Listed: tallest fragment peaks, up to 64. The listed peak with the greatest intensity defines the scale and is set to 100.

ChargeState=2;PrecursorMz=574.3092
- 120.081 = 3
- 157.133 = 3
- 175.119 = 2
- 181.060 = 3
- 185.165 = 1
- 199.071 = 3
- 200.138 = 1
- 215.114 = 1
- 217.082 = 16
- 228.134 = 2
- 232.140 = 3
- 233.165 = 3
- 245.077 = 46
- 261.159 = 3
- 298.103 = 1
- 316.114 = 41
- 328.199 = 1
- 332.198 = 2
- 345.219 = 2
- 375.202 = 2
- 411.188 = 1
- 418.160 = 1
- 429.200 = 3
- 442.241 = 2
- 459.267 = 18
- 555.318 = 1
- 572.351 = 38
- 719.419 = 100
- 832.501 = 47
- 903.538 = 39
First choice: DEALFINIGR
Estimated probability: 0.99
Could also be: -
Theoretical neutral mass: 1146.6033 Da | Share of listed intensity explained: 96% | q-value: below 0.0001 | Observed mass: 1146.604 Da
Assignments:
y6 719.419
y7 832.501
b2 245.077
b3 316.114
y8 903.538
y5 572.351
y4 459.267
a2 217.082
b4 429.200
LF-CO internal 233.165
y2 232.140
Imm-F 120.081
LF internal 261.159
y4-NH3 442.241
FIN internal 375.202
y1 175.119
IN internal 228.134
ALF internal 332.198
y2-NH3 215.114
b3-H2O 298.103
b4-H2O 411.188
y3-NH3 328.199
IN-CO internal 200.138

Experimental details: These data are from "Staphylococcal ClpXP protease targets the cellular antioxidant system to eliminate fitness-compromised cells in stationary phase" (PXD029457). Sample source (organism): Staphylococcus aureus. The digestion used trypsin. Data were collected on Orbitrap Fusion Lumos.